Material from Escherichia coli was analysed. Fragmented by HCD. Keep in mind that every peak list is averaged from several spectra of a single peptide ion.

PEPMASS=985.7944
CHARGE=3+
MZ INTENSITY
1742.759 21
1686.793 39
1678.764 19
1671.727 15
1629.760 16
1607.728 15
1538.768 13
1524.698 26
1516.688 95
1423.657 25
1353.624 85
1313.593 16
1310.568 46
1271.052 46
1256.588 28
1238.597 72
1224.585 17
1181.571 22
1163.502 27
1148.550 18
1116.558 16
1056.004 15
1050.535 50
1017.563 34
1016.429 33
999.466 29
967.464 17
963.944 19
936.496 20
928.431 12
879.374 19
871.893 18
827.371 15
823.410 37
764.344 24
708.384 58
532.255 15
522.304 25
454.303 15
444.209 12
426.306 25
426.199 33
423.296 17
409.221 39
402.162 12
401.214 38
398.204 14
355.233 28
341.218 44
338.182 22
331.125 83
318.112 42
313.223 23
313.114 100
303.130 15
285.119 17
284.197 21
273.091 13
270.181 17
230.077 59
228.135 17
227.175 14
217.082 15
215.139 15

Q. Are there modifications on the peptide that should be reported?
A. Yes, it is modified: oxidation on M14.

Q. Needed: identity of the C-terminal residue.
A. It is arginine (R).

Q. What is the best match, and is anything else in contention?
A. DNTISEGQIAALAM(+15.99)TIFFHDMTMPER
Confidence: almost certain

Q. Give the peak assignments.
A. b2 230.077 | a3 303.130 | b3-H2O 313.114 | b3 331.125 | y3 401.214 | int(SEGQ) 402.162 | b4-H2O 426.199 | b4 444.209 | y4 532.255 | y6 764.344 | y14²⁺ 871.893 | y7 879.374 | y15²⁺ 928.431 | y16²⁺ 963.944 | y17-CH4SO²⁺ 967.464 | y17²⁺ 999.466 | y8 1016.429 | y18²⁺ 1056.004 | y20-CH4SO²⁺ 1116.558 | y20²⁺ 1148.550 | y9 1163.502 | y22-CH4SO²⁺ 1224.585 | y22²⁺ 1256.588 | y10 1310.568 | y11 1423.657 | y12 1524.698 | y13-CH4SO 1607.728 | y13 1671.727 | y14-CH4SO 1678.764 | y14 1742.759